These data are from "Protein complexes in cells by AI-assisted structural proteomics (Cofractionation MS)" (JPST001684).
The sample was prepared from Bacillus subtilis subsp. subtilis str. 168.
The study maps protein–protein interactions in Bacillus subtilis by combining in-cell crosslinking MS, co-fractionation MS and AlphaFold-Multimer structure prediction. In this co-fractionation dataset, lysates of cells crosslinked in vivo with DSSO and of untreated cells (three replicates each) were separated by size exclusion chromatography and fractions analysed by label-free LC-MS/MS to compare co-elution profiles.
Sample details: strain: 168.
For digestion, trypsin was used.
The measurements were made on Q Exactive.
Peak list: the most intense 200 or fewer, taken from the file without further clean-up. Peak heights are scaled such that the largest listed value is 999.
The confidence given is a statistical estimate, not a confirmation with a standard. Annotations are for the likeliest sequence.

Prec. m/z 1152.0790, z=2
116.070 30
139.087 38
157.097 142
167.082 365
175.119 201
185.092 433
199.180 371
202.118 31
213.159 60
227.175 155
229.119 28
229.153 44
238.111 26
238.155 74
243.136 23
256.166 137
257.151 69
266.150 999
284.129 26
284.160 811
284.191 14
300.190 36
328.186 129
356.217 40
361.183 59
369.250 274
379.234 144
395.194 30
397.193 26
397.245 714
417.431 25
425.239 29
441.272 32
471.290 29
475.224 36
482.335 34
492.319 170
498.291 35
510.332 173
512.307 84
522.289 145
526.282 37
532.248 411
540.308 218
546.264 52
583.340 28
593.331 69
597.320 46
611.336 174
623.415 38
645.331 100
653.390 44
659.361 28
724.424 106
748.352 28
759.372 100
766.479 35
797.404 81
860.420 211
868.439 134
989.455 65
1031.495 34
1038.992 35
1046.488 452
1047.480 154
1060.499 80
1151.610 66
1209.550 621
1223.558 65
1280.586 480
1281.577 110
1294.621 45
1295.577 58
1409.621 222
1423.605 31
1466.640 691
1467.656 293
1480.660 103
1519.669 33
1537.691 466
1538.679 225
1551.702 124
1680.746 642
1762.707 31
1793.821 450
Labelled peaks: y1 +R at 175.119, y3 +GE at 361.183, y4 +N at 475.224, y5 +G at 532.248, y6 +I at 645.331, y7 +N at 759.372, y8 +T at 860.420, y9 +E at 989.455, y10 +G at 1046.488, y11 +Y at 1209.550, y12 +A at 1280.586, y13 +E at 1409.621, y14 +G at 1466.640, y15 +A at 1537.691, y16 +E(+14.02) at 1680.746, y17 +L at 1793.821, y20^2 +PSV at 1038.992, b2 +LI at 227.175, b5 +PSV at 510.332, b6 +L at 623.415, b7 +E(+14.02) at 766.479, y15-18 at 1519.669, b5-18 at 492.319, a2 at 199.180, a5 at 482.335, int(PS-28) at 157.097, int(PS-18) at 167.082, int(PS) at 185.092, int(VL) at 213.159, int(LE(+14.02)-28) at 229.153, int(LE(+14.02)) at 257.151, int(PSV-18) at 266.150, int(PSV) at 284.160, int(SVL) at 300.190, int(LE(+14.02)A) at 328.186, int(VLE(+14.02)) at 356.217, int(IPSV) at 397.245, int(PSVLE(+14.02)A) at 611.336
Putative peptide: LIPSVLE(+14.02)AGEAYGETNIGNGER (90%)
Theoretical neutral mass: 2302.1441 Da
Intensity explained: 74%
From protein: Arginine--tRNA ligase (argS, P46906)
Residues whose order the peaks leave open: P3-V5, G20-E21